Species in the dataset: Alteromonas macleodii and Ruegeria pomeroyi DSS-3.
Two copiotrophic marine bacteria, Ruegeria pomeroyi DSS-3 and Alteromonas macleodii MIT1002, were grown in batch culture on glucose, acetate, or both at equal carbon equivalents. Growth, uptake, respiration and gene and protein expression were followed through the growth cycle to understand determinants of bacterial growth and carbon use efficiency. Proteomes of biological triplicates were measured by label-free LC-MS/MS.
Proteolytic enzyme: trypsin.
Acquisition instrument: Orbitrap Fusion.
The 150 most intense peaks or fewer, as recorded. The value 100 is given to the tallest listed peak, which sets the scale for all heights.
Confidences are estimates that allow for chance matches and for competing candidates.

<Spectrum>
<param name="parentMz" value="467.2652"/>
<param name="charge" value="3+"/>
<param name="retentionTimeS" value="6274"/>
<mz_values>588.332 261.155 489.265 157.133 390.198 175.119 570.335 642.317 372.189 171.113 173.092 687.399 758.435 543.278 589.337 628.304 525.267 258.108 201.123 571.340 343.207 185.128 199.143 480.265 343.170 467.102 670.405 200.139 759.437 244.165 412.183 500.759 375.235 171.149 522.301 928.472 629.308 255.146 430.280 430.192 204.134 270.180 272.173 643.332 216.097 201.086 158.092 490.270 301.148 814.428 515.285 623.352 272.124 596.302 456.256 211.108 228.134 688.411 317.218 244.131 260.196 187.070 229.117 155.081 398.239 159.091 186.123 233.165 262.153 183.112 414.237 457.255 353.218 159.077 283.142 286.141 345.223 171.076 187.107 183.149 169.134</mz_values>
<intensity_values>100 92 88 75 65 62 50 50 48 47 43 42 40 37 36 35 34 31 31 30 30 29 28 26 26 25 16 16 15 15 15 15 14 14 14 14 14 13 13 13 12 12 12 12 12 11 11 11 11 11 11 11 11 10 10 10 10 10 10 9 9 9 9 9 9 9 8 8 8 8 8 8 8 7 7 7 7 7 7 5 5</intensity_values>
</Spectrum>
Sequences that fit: {"TAAEGLVAVVVEGGK": "secure"}
PTMs: none | Calculated mass: 1398.7718 Da | Precursor mass error: +1.4 ppm | Intensity explained: 54% | Cleavages seen: 11 of 14 | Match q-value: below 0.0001 | Source protein: Elongation factor Ts (tsf, Q5LRZ5) | Residues: 55-69 | Organism: Ruegeria pomeroyi | Measured neutral mass: 1398.774 Da | Order taken from the database: T1-A2, E4-G5, G14-K15
Explained peaks:
* 588.332 = y6
* 261.155 = y3
* 489.265 = y5
* 390.198 = y4
* 372.189 = y4-H2O
* 171.113 = int. GL
* 173.092 = b2
* 687.399 = y7
* 758.435 = y8
* 543.278 = b6
* 589.337 = y6 13C
* 525.267 = b6-H2O
* 258.108 = int. AEG
* 201.123 = int. VE-CO
* 199.143 = int. VV
* 759.437 = y8 13C
* 412.183 = b5-H2O
* 171.149 = int. VV-CO
* 430.192 = b5
* 204.134 = y2
* 270.180 = int. GLV
* 201.086 = int. AE
* 490.270 = y5 13C
* 515.285 = a6
* 272.124 = int. AAE
* 211.108 = int. VE-H2O
* 244.131 = b3
* 187.070 = int. EG
* 229.117 = int. VE
* 155.081 = b2-H2O
* 186.123 = y2-H2O
* 159.077 = int. EG-CO
* 286.141 = int. VEG
* 187.107 = y2-NH3